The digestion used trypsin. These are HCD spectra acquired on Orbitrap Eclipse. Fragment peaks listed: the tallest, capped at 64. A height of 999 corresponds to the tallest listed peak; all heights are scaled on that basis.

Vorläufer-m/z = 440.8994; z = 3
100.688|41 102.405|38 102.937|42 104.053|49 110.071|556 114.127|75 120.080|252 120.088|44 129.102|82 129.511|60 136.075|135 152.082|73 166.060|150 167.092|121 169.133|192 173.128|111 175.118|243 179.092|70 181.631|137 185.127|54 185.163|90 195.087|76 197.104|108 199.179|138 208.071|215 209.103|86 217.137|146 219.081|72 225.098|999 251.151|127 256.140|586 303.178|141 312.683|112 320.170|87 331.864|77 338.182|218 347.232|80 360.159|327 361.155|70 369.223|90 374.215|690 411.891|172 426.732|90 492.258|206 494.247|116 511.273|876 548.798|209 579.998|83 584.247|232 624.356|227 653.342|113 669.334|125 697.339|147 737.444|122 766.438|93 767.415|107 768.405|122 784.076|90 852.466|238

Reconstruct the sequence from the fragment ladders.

A precursor at m/z 440.8994 with charge 3+ means a neutral mass of 1319.676 Da.

From the C-terminus, the y series, with water plus one proton (19.018) as its origin:
y1 175.118: +156.100 = R
y2 303.178: +128.060 = Q
y3 374.215: +71.037 = A
y4 511.273: +137.058 = H
y5 624.356: +113.083 = L/I
y6 737.444: +113.088 = L/I
y7 852.466: +115.022 = D
Last y ion to whole peptide (MH+): 468.22 = a gap, not read here

Start at 1.007 (a proton) and follow the b series from the N-terminus:
b2 225.098: +224.091 = a gap that may be H + S (this step gives no order)
b3 338.182: +113.084 = L/I
b5 584.247: +246.065 = a gap that may be D + M (this step gives no order)
b6 697.339: +113.092 = L/I

b 338.182 plus y 852.466 differs from the neutral mass plus two protons by 131.04 = M

These singly charged ions give only part of the sequence: (224.091 Da)LMDLLHAQR. Any L could be I.

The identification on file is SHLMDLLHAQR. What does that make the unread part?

224.091 Da is SH, whose residues add up to 224.091.
Calculated mass 1319.677 Da; observed 1319.676 Da.

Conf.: 99%
Marked peaks: {"225.10": "b2", "511.27": "y4", "374.22": "y3", "256.14": "y4 2+", "110.07": "immonium H", "360.16": "int(LMD)", "175.12": "y1", "852.47": "y7", "584.25": "b5", "624.36": "y5", "338.18": "b3", "548.80": "y9 2+", "492.26": "y8 2+", "411.89": "y10 3+", "697.34": "b6", "303.18": "y2", "251.15": "int(HL)", "669.33": "a6", "737.44": "y6", "494.25": "y4-NH3", "312.68": "y5 2+", "197.10": "a2", "369.22": "y6 2+", "426.73": "y7 2+", "320.17": "b3-H2O", "209.10": "int(HA)", "104.05": "immonium M"}